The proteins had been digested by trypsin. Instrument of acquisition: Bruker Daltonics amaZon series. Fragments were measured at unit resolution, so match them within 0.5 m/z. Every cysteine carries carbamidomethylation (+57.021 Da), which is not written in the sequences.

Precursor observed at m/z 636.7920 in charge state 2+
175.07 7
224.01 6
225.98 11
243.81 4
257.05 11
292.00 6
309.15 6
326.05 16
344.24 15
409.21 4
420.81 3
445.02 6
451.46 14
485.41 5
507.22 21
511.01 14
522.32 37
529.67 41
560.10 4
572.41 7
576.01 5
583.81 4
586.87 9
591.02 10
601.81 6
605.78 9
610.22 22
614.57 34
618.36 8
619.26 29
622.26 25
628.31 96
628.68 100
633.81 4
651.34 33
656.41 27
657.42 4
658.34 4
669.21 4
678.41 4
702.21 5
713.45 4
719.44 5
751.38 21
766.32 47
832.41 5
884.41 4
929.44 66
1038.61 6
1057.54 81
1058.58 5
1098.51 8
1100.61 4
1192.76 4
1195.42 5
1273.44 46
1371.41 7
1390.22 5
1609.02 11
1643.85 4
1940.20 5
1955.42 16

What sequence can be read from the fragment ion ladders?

Taking the precursor at m/z 636.7920 with its charge of 2+, we get a neutral mass of 1271.569 Da.

Reading from the C-terminal end, the y series starts at water plus a proton (19.018):
y1 175.07: +156.05 = R
y3 451.46: +276.39 = possibly E + F, or E + M(+15.99), or L/I + Y
y4 522.32: +70.86 = A
y5 651.34: +129.02 = E
y6 766.32: +114.98 = D
y7 929.44: +163.12 = Y
y8 1057.54: +128.10 = K/Q
From the last y ion up to MH+: 215.04 = possibly K/Q + S, or N + T

b ladder, starting at 1.007 for a proton, read from the N-terminus:
b 344.24: +343.23 = an open gap
b 507.22: +162.98 = Y
b 622.26: +115.04 = D
b 751.38: +129.12 = E
b 1098.51: +347.13 = an open gap
Last b ion to whole peptide (MH+, less water): 156.06 = R

From these steps alone: {215.04}(K/Q)YDEA{276.39}R.

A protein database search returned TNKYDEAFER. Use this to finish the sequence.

TN accounts for the 215.04 gap (calc. 215.091).
FE accounts for the 276.39 gap (calc. 276.111).
Calculated mass 1271.578 Da; observed 1271.569 Da.

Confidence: confident, 99%
Explained peaks:
  175.07 y(1)
  326.05 y(5)^2 or b(3)-H2O
  344.24 b(3)
  451.46 y(3)
  485.41 b(8)^2
  507.22 b(4)
  522.32 y(4)
  529.67 y(8)^2
  622.26 b(5)
  628.68 precursor-NH3^2
  651.34 y(5)
  751.38 b(6)
  766.32 y(6)
  929.44 y(7)
  1057.54 y(8)
  1058.58 y(8)+i
  1098.51 b(9)